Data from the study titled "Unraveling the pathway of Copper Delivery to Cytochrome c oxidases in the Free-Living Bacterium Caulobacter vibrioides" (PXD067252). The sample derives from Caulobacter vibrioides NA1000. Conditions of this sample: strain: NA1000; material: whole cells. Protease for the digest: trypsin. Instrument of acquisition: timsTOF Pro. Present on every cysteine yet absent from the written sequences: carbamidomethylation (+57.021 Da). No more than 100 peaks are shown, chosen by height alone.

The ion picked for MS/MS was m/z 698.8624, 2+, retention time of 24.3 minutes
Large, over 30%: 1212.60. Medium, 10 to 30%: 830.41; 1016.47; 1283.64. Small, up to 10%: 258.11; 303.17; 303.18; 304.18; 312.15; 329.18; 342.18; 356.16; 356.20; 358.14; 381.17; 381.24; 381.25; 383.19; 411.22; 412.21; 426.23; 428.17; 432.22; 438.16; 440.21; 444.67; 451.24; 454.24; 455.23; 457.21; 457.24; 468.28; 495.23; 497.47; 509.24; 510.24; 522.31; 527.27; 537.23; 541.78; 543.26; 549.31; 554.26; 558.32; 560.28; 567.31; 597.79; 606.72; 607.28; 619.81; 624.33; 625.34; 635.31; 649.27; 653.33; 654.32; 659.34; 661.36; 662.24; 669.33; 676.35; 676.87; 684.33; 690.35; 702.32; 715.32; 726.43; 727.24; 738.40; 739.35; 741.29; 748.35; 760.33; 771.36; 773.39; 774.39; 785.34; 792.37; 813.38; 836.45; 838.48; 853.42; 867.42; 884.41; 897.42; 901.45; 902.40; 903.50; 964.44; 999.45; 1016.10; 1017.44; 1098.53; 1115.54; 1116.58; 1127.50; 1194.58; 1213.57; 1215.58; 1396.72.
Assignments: 303.17 is y3, 432.22 is y4, 560.28 is y5, 659.34 is y6, 773.39 is y7, 830.41 is y8, 901.45 is y9, 1016.47 is y10, 1115.54 is y11, 1212.60 is y12, 1283.64 is y13, 381.25 is b4, 567.31 is b6, 624.33 is b7, 543.26 is y5-NH3, 813.38 is y8-NH3, 884.41 is y9-NH3, 999.45 is y10-NH3, 1098.53 is y11-NH3, 1194.58 is y12-H2O, 597.79 is y12-H2O++, 549.31 is b6-H2O, 690.35 is precursor-NH3++, 1396.72 is precursor, 258.11 is QE internal, 312.15 is PVD internal, 342.18 is NVQ internal, 358.14 is DAGN internal, 440.21 is PVDAG internal, 554.26 is PVDAGN internal, 774.39 is y7 M+1
Peptide call: IAPVDAGNVQEAGR
Match confidence: 0.99
Modified residues: none
Elemental formula: C58H97N19O21
Bond coverage: 11 of 13
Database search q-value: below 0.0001
Source protein: Glucan 1,4-beta-glucosidase (CCNA_00839, A0A0H3C7X7)
Location: 690-703
Organism: Caulobacter vibrioides
Observed mass: 1395.710 Da
Residues the ladder does not order: A12-R14